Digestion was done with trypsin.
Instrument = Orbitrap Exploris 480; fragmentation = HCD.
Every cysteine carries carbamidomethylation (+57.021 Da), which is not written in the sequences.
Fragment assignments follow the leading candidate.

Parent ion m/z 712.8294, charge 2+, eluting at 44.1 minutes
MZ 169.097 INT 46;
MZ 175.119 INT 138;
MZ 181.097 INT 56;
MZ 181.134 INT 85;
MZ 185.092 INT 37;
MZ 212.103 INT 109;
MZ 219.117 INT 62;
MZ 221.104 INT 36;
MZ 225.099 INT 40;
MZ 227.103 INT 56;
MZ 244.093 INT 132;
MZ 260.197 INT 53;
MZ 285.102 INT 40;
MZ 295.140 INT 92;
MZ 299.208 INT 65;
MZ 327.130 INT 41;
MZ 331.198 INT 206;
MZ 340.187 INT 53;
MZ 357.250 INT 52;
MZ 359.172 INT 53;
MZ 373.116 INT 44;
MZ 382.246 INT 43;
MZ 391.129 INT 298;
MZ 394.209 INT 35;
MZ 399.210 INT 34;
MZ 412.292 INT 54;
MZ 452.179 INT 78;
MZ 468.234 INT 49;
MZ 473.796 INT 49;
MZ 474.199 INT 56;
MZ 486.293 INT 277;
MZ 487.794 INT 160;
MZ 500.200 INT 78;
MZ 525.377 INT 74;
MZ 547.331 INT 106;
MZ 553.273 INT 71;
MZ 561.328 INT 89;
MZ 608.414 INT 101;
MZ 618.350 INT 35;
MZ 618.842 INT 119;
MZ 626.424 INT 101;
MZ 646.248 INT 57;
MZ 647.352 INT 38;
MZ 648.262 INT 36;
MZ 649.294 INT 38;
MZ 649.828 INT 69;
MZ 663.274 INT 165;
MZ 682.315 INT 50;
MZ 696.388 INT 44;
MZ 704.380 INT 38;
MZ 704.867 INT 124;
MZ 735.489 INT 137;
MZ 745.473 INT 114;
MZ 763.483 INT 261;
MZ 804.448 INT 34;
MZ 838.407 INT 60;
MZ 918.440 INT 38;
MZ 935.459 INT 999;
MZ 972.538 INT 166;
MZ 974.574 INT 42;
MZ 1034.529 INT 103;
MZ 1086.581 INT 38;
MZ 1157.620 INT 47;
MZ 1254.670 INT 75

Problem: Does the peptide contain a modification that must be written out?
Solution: Yes. On the peptide: oxidation on M3.

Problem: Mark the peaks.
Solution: y1 +R = 175.12, y5 = 553.27, y6 +E = 682.32, y8 +GV = 838.41, y9 +P = 935.46, y9²⁺ = 468.23, y10 +V = 1034.53, b2 +NE = 244.09, b3 +M[Oxidation] = 391.13, y9-NH3 = 918.44, b3-CH4SO = 327.13, b3-H2O = 373.12

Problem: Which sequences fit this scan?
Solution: NEM[Oxidation]VPGVEGGYTR [99%]

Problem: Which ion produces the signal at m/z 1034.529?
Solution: Identity of m/z 1034.529: y10 - the last 10 residues (VPGVEGGYTR), charge 1+.

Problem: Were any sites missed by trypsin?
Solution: No missed cleavages.

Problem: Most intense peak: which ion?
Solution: The peak at m/z 935.459 comes from y9, that is, the last 9 residues (PGVEGGYTR), charge 1+.